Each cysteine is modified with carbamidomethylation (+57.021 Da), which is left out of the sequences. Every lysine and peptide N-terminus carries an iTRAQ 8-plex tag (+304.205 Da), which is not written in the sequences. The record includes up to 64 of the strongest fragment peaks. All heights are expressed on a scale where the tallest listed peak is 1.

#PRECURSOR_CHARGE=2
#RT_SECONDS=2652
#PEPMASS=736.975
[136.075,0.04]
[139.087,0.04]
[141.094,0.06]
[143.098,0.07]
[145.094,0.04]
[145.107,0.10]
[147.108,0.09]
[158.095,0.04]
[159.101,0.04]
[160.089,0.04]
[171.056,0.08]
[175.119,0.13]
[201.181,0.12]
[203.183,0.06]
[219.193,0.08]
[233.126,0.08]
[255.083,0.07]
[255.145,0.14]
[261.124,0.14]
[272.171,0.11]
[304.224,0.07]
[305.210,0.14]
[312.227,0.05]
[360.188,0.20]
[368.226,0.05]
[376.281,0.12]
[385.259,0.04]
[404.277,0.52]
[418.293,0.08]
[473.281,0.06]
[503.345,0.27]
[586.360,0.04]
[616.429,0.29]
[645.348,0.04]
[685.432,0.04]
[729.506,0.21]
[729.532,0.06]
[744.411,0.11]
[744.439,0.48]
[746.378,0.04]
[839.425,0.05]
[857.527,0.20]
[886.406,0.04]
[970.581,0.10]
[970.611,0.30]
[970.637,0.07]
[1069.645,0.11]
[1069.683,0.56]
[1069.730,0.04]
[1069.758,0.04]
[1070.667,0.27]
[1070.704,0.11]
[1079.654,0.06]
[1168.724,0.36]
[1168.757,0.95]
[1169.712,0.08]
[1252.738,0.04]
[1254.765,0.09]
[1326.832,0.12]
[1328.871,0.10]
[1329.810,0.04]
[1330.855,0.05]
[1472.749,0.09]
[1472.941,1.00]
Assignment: VVLIPYVLPR
Estimated confidence: confident
Other contenders: -
Modified residues: only the fixed ones
Molecular formula: C65[13C]7H121N16[15N]O15
From protein: Acetoacetyl-CoA synthetase (Aacs, Q9D2R0)
Protein positions: 236-245
Measured neutral mass: 1471.935 Da
Peak annotations:
1472.941  prec
1069.683  y9
404.277  b1
744.439  y6
970.611  y8
616.429  b3
503.345  b2
729.506  b4
360.188  internal PYV
857.527  y7
305.210  cleaved tag
255.145  y2-NH3
175.119  y1
376.281  a1
1070.704  b7-H2O
272.171  y2
368.226  y3-NH3
136.075  imm Y
385.259  y3
158.095  y1-NH3

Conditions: organism=Mus musculus. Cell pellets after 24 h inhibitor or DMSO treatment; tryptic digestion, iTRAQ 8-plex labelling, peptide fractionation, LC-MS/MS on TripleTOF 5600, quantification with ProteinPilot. Experimental condition: material: cultured fibroblast cells; time: 24 h treatment; medium: DMEM with 10% fetal bovine serum; mixed in run: normal NIH-3T3 and Ras-transformed NIH-3T3 cells treated with vehicle (DMSO), geldanamycin, PU-H71 or pochoxime A. For digestion, trypsin was used. Mass spectrometer used: TripleTOF 5600.